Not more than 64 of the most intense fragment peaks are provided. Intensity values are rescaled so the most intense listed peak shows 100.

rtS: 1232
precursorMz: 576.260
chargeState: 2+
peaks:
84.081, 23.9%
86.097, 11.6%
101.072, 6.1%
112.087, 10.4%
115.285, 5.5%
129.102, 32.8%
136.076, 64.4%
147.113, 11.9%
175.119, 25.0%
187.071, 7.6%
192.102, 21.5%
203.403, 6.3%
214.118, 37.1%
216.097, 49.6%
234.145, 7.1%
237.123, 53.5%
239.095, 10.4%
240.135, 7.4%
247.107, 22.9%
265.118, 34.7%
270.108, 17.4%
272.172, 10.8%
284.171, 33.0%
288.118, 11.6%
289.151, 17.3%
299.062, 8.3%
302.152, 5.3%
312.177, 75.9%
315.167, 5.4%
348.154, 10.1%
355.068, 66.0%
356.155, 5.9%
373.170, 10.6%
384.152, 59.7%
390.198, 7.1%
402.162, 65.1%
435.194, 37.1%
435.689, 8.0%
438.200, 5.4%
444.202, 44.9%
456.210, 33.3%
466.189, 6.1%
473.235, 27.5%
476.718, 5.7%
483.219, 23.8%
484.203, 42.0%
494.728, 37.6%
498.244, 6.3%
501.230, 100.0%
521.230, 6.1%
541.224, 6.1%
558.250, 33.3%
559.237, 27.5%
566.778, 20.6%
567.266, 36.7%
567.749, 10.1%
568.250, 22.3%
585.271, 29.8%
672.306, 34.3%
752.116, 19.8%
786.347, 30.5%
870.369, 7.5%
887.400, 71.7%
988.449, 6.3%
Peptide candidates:
  YTTNSSADHR	99%
Bonds covered: 8 of 9
Stretches of unproven order: A7-D8
Peak labels:
Imm-R-NH3 112.087
Imm-Y 136.076
y1 175.119
int. AD 187.071
int. TN 216.097
a2 237.123
b2-H2O 247.107
b2 265.118
y2 312.177
b3-H2O 348.154
y8-H2O++ 435.194
y8-NH3++ 435.689
y8++ 444.202
y9++ 494.728
y4 498.244
y5-H2O 567.266
p-NH3++ 567.749
y5-NH3 568.250
y5 585.271
y6 672.306
y7 786.347
y8-NH3 870.369
y8 887.400
y9 988.449

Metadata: Material from Homo sapiens was analysed. Sample details: material: glioblastoma cell line cells. The peptide ions were fragmented by HCD.